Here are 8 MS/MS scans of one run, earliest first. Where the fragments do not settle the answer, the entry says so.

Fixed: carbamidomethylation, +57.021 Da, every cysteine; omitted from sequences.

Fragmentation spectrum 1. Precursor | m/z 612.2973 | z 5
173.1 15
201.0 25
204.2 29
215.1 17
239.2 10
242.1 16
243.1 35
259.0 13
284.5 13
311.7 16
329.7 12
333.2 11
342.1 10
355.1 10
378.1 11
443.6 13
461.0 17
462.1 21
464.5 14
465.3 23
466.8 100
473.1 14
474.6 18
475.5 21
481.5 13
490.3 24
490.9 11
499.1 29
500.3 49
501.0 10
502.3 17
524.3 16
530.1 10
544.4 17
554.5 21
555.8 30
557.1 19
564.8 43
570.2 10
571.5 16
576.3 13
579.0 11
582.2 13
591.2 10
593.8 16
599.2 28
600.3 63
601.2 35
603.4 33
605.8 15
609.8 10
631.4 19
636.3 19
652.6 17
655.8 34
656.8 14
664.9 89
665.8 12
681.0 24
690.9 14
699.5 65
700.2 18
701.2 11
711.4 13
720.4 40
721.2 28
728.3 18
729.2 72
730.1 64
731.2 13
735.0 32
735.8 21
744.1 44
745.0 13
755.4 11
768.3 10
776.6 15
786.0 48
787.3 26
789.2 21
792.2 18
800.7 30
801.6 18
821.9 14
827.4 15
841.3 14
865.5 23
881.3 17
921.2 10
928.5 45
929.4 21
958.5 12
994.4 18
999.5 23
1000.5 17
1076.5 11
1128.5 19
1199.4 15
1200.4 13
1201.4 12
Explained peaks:
ion	m/z
y_2	204.2
y_3	333.2
y_4	462.1
y_5	599.2
y_6	728.3
y_7	841.3
y_8	928.5
y_9	999.5
y_9 2+	500.3
y_10	1128.5
y_10 2+	564.8
y_11	1199.4
y_11 2+	600.3
y_12 2+	664.9
y_13 2+	729.2
y_14 2+	786.0
b_6	699.5
b_7	827.4
b_8	958.5
b_9 2+	544.4
b_2-H2O	239.2
y_9 M+1	1000.5
y_11 M+1	1200.4
Leading candidate: KQLEAEKMELQ(+0.98)SALEEAEASLEHEEGK
Match probability: 75%
Other candidates: KQLEAEKMELQSALEEAEASLEHEEGK selected as M+1 (confidence 10%); anything else (confidence 15%)
Precursor neutral mass: 3056.450 Da

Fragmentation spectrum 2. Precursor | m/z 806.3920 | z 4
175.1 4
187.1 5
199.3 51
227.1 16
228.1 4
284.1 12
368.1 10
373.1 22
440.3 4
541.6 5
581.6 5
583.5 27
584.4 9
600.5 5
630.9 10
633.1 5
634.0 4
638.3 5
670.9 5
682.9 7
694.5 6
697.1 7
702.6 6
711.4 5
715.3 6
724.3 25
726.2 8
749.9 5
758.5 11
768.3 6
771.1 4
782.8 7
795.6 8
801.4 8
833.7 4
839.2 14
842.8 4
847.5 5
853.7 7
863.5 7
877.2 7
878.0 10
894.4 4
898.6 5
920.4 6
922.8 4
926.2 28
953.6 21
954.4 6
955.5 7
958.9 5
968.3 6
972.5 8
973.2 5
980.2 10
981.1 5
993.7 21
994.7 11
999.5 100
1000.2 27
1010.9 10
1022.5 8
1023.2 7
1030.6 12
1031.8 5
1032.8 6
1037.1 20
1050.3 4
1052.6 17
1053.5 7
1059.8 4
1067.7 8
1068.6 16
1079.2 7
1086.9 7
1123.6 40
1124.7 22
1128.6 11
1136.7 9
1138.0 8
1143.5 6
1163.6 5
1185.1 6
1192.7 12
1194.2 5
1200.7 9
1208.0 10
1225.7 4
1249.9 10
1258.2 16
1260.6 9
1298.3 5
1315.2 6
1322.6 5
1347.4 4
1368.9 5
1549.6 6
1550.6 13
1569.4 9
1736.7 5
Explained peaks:
ion	m/z
y_1	175.1
y_3	373.1
y_3 2+	187.1
y_5	583.5
y_6	711.4
y_7	839.2
y_8	953.6
y_9	1052.6
y_10	1123.6
y_11	1260.6
y_11 2+	630.9
y_19 2+	1136.7
y_20 3+	801.4
y_22 2+	1315.2
y_23 3+	926.2
y_25 3+	999.5
b_2	227.1
b_3	284.1
b_20 2+	1192.7
y_6-NH3	694.5
a_2	199.3
b_18 3+ or y_12 2+	724.3
y_17 2+ or b_26-H2O 3+	1010.9
y_5 M+1	584.4
y_9 M+1	1053.5
y_10 M+1	1124.7
Leading candidate: ILGYFLDQ(+0.98)HDSEELDWHAVNQQPIPTR
Match probability: 30%
Other candidates: ILGYFLDQHDSEELDWHAVN(+0.98)QQPIPTR (confidence 10%); ILGYFLDQHDSEELDWHAVNQQPIPTR selected as M+1 (confidence 5%); anything else (confidence 55%)
Precursor neutral mass: 3221.539 Da

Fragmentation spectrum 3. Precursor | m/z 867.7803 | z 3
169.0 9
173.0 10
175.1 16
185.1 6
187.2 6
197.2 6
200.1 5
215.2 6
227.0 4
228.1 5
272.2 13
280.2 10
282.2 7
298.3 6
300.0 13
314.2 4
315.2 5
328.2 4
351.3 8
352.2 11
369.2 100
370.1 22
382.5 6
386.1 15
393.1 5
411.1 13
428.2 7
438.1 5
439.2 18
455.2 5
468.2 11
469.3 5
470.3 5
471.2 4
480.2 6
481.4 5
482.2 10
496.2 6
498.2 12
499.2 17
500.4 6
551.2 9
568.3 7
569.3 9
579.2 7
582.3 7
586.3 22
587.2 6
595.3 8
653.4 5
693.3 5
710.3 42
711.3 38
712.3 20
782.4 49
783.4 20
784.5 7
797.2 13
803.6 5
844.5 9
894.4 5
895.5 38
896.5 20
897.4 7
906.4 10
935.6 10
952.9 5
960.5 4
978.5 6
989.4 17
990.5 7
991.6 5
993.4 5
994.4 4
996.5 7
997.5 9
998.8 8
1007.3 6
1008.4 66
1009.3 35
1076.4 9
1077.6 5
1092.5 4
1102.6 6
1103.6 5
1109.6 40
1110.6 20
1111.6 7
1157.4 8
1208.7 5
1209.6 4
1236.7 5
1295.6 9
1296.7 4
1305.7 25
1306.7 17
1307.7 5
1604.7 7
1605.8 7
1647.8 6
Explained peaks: no ion series assigned
Leading candidate: unidentified
Precursor neutral mass: 2600.319 Da

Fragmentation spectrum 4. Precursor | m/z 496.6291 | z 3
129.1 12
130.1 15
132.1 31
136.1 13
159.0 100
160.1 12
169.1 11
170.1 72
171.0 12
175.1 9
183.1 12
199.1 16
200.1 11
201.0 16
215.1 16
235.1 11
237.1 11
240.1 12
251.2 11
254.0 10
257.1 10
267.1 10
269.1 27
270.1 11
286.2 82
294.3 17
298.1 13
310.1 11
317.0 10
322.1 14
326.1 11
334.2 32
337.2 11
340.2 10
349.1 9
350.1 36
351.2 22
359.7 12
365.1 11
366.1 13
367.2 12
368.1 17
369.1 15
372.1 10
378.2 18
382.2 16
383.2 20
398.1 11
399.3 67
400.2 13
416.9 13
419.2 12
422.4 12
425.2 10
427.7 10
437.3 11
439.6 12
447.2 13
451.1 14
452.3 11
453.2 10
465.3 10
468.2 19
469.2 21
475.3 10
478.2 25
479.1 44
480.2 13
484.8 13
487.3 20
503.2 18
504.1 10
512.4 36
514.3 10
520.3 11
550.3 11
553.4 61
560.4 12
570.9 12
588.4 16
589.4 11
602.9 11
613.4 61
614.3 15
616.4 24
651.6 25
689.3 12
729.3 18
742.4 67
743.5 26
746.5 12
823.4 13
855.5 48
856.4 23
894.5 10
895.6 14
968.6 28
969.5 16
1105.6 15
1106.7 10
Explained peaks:
ion	m/z
y_2	286.2
y_3	399.3
y_4	512.4
y_5	613.4
y_6	742.4
y_7	855.5
y_8	968.6
y_8 2+	484.8
y_9	1105.6
y_9 2+	553.4
y_10 2+	602.9
y_11 2+	651.6
b_3	383.2
b_4	520.3
y_2-NH3	269.1
immonium W	159.0
y_3 M+1	400.2
y_5 M+1	614.3
y_6 M+1	743.5
y_7 M+1	856.4
y_8 M+1	969.5
y_9 M+1	1106.7
Leading candidate: WPVHLLETLLPR(+14.02)
Match probability: 80%
Other candidates: anything else (confidence 20%)
Precursor neutral mass: 1486.865 Da

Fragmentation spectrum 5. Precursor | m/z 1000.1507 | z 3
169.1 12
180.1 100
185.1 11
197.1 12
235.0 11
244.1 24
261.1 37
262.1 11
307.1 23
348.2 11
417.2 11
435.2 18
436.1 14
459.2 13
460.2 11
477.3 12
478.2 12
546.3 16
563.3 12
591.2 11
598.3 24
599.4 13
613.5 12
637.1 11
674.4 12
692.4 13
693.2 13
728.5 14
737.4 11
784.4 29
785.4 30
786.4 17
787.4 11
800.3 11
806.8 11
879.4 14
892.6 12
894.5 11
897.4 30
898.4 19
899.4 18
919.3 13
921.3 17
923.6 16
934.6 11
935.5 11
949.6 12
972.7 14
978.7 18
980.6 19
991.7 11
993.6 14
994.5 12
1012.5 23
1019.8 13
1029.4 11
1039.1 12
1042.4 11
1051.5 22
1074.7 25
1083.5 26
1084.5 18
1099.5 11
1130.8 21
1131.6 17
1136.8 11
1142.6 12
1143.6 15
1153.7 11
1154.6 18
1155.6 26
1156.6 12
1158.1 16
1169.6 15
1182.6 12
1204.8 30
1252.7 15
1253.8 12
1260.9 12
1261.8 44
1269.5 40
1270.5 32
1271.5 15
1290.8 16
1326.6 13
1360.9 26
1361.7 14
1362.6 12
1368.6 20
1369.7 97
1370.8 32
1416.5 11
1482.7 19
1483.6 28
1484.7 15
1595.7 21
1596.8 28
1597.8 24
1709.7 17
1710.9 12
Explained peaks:
ion	m/z
y_2	307.1
y_3	435.2
y_4	598.3
y_6	784.4
y_7	897.4
y_8	1012.5
y_9	1083.5
y_10	1154.6
y_11	1269.5
y_12	1368.6
y_13	1483.6
y_14	1596.8
y_15	1709.7
y_17 2+	980.6
y_19 2+	1074.7
y_21 2+	1204.8
y_22 2+	1261.8
y_24 2+	1369.7
b_2	261.1
b_3	348.2
b_4	477.3
b_19 2+	1051.5
b_21 2+	1136.8
y_3-H2O	417.2
y_7-H2O	879.4
b_17-H2O 2+	949.6
y_7 M+1	898.4
y_9 M+1	1084.5
y_11 M+1	1270.5
y_13 M+1	1484.7
y_14 M+1	1597.8
y_15 M+1	1710.9
Leading candidate: IM(+15.99)SENFLTSIHILN(+0.98)VDAADIGEYQCK
Match probability: 60%
Other candidates: IM(+15.99)SENFLTSIHILNVDAADIGEYQCK selected as M+1 (confidence 15%); anything else (confidence 25%)
Precursor neutral mass: 2997.430 Da

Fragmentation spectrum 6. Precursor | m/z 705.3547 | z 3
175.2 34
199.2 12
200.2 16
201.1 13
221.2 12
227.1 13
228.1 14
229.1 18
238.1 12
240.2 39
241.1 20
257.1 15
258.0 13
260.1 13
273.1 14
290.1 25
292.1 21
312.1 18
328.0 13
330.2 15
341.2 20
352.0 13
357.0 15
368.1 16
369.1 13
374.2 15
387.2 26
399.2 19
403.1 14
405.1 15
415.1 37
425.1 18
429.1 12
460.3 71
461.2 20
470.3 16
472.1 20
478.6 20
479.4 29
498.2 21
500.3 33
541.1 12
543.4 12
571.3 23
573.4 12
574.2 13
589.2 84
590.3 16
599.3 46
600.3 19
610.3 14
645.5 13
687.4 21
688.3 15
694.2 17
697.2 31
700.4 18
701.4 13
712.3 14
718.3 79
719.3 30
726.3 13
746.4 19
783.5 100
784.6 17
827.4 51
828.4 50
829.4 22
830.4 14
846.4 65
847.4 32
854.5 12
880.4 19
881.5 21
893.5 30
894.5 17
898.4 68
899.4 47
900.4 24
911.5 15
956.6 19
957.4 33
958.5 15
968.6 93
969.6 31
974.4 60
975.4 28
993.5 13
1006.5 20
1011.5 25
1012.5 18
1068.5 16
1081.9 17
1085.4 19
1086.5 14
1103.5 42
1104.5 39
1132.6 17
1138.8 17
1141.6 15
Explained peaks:
ion	m/z
y_1	175.2
y_2	290.1
y_3	403.1
y_4	460.3
y_5	589.2
y_6	718.3
y_7	846.4
y_8	974.4
y_9	1103.5
b_3	330.2
b_4	387.2
b_5	500.3
b_6	599.3
b_7	712.3
b_8	827.4
b_9	898.4
b_10	1011.5
y_2-NH3	273.1
b_3-H2O	312.1
b_10-H2O	993.5
y_4 M+1	461.2
y_5 M+1	590.3
b_6 M+1	600.3
y_6 M+1	719.3
y_7 M+1	847.4
b_9 M+1	899.4
y_8 M+1	975.4
b_10 M+1	1012.5
Leading candidate: TPMGIVLDALEQQEEGIN(+0.98)R
Match probability: 90%
Molecular formula: C89H148N24O33S; Calculated monoisotopic mass: 2113.0361 Da; Precursor neutral mass: 2113.042 Da

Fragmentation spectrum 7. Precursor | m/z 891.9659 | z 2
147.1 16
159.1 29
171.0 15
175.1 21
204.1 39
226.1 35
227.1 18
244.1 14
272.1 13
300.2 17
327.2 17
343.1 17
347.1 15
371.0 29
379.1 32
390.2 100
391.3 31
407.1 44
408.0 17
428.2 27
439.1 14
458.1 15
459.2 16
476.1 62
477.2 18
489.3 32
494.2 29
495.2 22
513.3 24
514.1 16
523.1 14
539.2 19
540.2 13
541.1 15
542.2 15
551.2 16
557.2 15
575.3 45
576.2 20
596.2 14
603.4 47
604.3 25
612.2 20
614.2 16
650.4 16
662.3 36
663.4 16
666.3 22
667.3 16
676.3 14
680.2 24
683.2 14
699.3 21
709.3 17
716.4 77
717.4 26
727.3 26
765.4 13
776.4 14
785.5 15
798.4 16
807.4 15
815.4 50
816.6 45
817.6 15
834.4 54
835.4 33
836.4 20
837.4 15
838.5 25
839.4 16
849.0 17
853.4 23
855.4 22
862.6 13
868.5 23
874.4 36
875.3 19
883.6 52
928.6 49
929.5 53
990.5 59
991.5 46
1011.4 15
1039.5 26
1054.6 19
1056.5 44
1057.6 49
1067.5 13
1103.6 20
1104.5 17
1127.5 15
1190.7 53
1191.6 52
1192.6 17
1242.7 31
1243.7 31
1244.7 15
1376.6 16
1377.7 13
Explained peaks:
ion	m/z
y_1	147.1
y_2	204.1
y_3	390.2
y_4	489.3
y_5	603.4
y_6	716.4
y_7	815.4
y_8	928.6
y_9	1056.5
y_10	1242.7
b_2	171.0
b_6	541.1
b_7	727.3
b_8	855.4
b_10	1067.5
b_6-H2O	523.1
b_7-H2O	709.3
b_13-NH3	1376.6
a_4	327.2
a_6	513.3
a_7	699.3
a_10 or y_9-NH3	1039.5
immonium W	159.1
y_3 M+1	391.3
y_5 M+1	604.3
y_6 M+1	717.4
y_10 M+1	1243.7
b_13-NH3 M+1	1377.7
Leading candidate: GLSD(-18.01)GEWQLVLNVWGK
Match probability: 45%
Other candidates: GLSDGE(-18.01)WQLVLNVWGK (confidence 25%); GLS(-18.01)DGEWQLVLNVWGK (confidence 15%)
Precursor neutral mass: 1781.917 Da

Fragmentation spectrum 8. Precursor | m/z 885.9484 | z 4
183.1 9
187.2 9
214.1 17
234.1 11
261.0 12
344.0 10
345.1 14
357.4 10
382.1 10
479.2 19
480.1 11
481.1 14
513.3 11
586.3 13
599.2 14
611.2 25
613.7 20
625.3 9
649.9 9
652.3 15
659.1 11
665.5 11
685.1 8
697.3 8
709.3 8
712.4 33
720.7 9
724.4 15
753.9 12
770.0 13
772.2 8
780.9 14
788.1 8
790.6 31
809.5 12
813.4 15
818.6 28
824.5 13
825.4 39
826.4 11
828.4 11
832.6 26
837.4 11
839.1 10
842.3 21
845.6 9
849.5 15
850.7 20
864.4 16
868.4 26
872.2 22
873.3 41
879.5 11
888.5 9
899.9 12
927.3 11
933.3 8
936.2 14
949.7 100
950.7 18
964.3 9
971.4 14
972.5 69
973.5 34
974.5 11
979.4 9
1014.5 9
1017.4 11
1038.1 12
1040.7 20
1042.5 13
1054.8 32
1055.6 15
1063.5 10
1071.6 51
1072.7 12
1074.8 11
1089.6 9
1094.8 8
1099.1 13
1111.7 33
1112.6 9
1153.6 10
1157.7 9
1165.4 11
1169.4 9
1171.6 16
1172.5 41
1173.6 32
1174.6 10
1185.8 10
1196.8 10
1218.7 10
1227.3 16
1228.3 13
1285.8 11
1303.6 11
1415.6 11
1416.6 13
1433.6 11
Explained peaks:
ion	m/z
y_5	611.2
y_6	712.4
y_7	825.4
y_8	972.5
y_9	1071.6
y_10	1172.5
y_12	1433.6
y_19 2+	1063.5
y_21 2+	1185.8
b_2	214.1
b_9	1042.5
b_10	1171.6
b_10 2+	586.3
b_17 2+	949.7
b_19 2+	1054.8
b_20 2+	1111.7
b_21 3+	790.6
y_12-NH3	1416.6
b_10-H2O	1153.6
b_12 or b_25 2+	1415.6
y_7 M+1	826.4
y_8 M+1	973.5
y_9 M+1	1072.7
y_10 M+1	1173.6
Leading candidate: VNVKN(+0.98)EEIDEMIKEAPGPINFTVFLTMFGEK
Match probability: 70%
Other candidates: VN(+0.98)VKNEEIDEMIKEAPGPINFTVFLTMFGEK (confidence 10%); anything else (confidence 20%)
Precursor neutral mass: 3539.764 Da

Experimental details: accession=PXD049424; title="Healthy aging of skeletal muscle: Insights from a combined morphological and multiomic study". The sample was taken from Homo sapiens. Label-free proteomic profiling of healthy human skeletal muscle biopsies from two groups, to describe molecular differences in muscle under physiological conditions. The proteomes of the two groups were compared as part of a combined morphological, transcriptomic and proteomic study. Experimental condition: material: skeletal muscle biopsy; clinical group: healthy (no neuromuscular disorder); extract: whole tissue protein lysate, tryptic digest. The proteins had been digested by trypsin. Precursors were fragmented using HCD; instrument: Orbitrap Fusion Lumos. Low-resolution MS/MS; allow 0.5 m/z on fragment masses.